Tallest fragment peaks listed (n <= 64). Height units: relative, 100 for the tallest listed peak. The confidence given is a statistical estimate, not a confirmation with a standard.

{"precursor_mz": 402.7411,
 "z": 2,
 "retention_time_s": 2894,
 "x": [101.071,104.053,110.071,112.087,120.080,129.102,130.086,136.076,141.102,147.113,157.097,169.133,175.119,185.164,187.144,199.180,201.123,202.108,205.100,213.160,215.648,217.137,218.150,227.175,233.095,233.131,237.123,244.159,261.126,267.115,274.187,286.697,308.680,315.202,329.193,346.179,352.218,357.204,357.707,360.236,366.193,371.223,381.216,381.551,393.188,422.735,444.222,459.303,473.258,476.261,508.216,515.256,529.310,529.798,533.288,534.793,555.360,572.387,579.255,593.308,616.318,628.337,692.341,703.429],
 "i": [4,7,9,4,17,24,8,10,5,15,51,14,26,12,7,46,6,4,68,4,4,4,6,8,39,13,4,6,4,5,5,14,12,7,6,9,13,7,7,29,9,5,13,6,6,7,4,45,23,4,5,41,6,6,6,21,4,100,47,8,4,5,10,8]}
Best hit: TMLVGKR [high]
Modified residues: none
Bonds covered: 5 of 6
Neutral mass: 803.468 Da
Order taken from the database: G5-K6
Assigned peaks: 572.387 y5, 205.100 a2, 459.303 y4, 233.095 b2, 360.236 y3, 175.119 y1, 286.697 y5 2+, 352.218 y6 2+, 346.179 b3, 703.429 y6, 104.053 imm(M), 555.360 y5-NH3, 112.087 imm(R-NH3)

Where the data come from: Proteolysis was carried out with trypsin. MS/MS on Orbitrap Exploris 480, fragmentation by HCD.